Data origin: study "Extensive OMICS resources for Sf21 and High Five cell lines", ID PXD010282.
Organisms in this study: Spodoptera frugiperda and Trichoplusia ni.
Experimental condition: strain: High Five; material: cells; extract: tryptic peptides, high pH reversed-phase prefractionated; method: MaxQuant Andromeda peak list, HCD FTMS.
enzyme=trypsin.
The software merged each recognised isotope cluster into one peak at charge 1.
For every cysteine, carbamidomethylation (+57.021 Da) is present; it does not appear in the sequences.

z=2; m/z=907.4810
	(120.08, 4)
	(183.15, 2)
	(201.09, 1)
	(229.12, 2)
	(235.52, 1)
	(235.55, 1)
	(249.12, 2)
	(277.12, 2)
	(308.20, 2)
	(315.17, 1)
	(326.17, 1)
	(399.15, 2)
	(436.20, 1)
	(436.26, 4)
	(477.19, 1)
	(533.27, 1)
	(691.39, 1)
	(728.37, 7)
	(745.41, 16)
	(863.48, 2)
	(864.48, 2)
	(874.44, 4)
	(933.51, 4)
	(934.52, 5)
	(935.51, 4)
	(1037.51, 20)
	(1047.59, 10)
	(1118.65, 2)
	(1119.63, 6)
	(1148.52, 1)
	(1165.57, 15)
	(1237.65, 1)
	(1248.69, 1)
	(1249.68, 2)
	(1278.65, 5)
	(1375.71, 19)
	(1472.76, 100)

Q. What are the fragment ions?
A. 436.20: y3 +CTR, 745.41: y6 +PVL, 874.44: y7 +E, 1037.51: y8 +Y, 1165.57: y9 +Q, 1278.65: y10 +I, 1375.71: y11 +P, 1472.76: y12 +P, 229.12: b2 +LD, 728.37: y6-NH3, 308.20: internal LPP, 326.17: internal DLP, 436.26: internal PPIQ

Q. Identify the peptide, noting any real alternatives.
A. LDLPPIQYEPVLCTR
Reliability: almost certain

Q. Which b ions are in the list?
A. b2.

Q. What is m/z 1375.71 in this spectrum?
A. Ion y11 is the peak at m/z 1375.71: the last 11 residues (PIQYEPVLCTR), charge 1+.

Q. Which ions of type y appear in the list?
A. y3, y6, y7, y8, y9, y10, y11 and y12.

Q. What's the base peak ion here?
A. m/z 1472.76 is due to y12, that is, the last 12 residues (PPIQYEPVLCTR), charge 1+.